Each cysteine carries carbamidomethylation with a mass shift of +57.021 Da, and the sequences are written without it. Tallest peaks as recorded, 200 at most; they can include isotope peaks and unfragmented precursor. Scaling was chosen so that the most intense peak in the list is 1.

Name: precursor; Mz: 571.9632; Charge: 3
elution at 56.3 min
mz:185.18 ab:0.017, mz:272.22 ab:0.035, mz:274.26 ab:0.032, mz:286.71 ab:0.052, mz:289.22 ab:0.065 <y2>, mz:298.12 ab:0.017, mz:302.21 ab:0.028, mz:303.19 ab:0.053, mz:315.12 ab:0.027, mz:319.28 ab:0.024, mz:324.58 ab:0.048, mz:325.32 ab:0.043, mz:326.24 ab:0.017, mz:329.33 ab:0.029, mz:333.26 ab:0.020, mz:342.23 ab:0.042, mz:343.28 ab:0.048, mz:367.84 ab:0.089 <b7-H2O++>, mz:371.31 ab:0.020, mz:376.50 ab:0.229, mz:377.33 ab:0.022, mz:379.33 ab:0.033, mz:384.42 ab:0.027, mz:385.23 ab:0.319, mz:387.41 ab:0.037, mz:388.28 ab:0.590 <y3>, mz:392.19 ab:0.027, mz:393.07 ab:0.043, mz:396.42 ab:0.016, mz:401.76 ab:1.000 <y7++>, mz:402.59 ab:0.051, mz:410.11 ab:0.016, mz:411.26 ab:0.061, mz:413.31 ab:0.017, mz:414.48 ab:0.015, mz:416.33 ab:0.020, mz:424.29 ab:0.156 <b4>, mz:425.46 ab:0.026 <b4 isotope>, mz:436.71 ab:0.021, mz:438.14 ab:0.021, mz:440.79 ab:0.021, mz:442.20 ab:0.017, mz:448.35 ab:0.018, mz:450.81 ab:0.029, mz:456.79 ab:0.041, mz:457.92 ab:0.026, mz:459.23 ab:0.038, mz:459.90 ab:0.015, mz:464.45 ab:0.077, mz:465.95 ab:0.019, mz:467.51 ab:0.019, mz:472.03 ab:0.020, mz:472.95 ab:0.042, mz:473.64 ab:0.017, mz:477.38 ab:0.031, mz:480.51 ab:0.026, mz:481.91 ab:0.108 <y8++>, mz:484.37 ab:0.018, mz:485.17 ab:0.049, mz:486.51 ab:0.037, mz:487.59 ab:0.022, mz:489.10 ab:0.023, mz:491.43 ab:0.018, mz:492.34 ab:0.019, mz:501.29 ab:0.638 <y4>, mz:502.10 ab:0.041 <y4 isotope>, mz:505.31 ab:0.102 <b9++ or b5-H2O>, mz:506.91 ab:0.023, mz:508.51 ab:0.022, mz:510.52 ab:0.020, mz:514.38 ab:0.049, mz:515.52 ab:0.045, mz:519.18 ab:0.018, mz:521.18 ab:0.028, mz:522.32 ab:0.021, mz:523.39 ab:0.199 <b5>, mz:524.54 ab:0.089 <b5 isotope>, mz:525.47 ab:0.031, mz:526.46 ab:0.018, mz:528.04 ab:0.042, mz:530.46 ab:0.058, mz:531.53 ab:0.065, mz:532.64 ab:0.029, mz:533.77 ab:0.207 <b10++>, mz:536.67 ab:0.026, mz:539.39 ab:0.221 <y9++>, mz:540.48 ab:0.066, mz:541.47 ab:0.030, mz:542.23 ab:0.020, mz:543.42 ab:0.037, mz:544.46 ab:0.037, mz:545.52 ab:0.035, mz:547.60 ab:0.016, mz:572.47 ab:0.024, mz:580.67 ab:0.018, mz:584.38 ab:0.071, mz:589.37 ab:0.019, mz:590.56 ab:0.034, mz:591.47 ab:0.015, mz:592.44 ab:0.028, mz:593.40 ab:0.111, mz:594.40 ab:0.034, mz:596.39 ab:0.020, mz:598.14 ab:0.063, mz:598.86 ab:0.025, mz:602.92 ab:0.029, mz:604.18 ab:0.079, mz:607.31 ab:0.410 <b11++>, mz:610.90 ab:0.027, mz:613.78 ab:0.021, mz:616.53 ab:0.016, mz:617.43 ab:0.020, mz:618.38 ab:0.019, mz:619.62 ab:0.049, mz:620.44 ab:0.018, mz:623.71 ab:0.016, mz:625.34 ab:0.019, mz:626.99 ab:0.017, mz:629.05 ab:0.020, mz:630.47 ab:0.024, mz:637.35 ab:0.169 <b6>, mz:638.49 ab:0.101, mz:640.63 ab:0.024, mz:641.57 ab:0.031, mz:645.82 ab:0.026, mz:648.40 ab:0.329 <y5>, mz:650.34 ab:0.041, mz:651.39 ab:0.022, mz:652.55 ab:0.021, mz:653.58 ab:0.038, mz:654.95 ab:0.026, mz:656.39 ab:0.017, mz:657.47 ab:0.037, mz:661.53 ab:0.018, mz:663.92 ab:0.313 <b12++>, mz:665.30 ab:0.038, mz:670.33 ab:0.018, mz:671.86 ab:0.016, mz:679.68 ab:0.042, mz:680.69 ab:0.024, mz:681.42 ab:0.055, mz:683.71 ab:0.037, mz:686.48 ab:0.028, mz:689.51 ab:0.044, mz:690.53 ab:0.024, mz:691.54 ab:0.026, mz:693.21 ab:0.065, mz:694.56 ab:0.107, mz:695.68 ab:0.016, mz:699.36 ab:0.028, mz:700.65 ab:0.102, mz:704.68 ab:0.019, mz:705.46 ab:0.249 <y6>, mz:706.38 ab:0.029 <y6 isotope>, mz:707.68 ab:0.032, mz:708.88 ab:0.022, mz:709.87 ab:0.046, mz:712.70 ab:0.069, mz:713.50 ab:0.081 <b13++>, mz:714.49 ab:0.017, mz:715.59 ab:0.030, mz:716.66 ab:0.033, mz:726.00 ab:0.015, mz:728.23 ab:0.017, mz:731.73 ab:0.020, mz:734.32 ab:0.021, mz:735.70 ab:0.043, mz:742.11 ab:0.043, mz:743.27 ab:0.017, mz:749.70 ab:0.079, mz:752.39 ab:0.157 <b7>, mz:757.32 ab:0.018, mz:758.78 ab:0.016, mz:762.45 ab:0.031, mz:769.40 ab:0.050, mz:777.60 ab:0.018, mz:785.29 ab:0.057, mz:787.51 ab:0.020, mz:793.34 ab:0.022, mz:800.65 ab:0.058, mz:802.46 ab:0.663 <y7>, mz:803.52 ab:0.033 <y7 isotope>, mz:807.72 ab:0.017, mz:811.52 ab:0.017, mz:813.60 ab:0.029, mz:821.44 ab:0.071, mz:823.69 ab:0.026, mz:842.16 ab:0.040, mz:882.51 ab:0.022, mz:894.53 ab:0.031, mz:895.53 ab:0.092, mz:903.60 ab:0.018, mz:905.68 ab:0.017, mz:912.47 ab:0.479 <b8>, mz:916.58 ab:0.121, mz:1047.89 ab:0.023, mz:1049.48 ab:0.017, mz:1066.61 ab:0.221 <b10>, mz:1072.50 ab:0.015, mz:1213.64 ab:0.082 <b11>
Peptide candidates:
1. NPIVVNDCPGFLVNR [0.99]
Precursor error: +0.6 ppm; Matched intensity: 52%; Residues whose order the peaks leave open: N1-V4, N14-R15

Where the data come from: Proteins were digested with trypsin. Fragments were measured at unit resolution, so match them within 0.5 m/z.